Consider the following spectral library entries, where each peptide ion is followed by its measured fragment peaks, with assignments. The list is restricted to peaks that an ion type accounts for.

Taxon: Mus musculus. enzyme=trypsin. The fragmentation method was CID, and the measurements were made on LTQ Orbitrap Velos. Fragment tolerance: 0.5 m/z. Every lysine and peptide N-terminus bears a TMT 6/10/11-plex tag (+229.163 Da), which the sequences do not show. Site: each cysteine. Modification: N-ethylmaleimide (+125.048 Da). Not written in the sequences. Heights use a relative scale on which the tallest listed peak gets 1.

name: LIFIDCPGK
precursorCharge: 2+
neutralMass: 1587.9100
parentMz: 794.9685
        mz         RA assignment
================================
     315.3       0.07         a1
     343.2       0.17         b1
     376.3       0.09         y1
     456.4       0.23         b2
     530.4       0.20         y3
     603.3       0.24         b3
     604.5       0.08     b3 13C
     716.5       0.24         b4
     717.5       0.10     b4 13C
     740.5       0.06     y4-H2O
     758.4       1.00         y4
     759.4       0.19     y4 13C
     786.0       0.14 precursor-H2O^2
     831.5       0.78         b5
     832.5       0.19     b5 13C
     873.4       0.31         y5
     874.4       0.05     y5 13C
     986.4       0.19         y6
    1059.6       0.13         b6
    1133.5       0.41         y7
    1134.5       0.07     y7 13C
    1246.6       0.28         y8
//
Probability: 0.99